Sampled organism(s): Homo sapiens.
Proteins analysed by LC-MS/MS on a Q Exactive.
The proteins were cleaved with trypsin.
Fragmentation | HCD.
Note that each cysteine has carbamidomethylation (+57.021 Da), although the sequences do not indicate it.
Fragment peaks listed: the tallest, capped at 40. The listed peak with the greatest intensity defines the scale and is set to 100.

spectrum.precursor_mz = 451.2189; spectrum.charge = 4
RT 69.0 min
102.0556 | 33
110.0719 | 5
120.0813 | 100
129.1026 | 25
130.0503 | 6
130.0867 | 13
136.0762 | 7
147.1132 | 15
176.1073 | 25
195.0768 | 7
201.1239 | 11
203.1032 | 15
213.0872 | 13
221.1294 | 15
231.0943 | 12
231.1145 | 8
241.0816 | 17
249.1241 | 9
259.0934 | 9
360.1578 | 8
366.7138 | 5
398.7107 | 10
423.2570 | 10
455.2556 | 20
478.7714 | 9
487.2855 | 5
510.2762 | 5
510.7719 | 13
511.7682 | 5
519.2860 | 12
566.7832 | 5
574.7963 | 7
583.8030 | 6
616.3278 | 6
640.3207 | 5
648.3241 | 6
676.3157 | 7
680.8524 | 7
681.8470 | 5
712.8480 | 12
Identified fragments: y(1) 147.11, y(6)++ 398.71, y(7)++ 455.26, y(8)++ 519.29, y(9)++ 583.80, y(10)++ 648.32, y(11)++ 712.85, b(2) 249.12, y(1)-H2O 129.10, y(1)-NH3 130.09, y(6)-CH4SO++ 366.71, y(7)-CH4SO++ 423.26, y(8)-CH4SO++ 487.29, y(8)-H2O++ 510.28, y(8)-NH3++ 510.77, y(9)-H2O++ 574.80, y(10)-CH4SO++ 616.33, y(11)-CH4SO++ 680.85, b(2)-H2O 231.11, b(3)-H2O 360.16, a(2) 221.13, internal-LS 201.12, internal-EE-H2O 241.08, internal-EE 259.09, Imm-E 102.06, Imm-F 120.08
Interpretation: FTEEEEQLSRKM(+15.99)MK
Assignment confidence: tentative
Competing matches: FTEEEEQLSRKMM(+15.99)K (tentative)
Same sequence; the site is what is uncertain.
From protein: Cocaine esterase (CES2, O00748); Residues: 476-489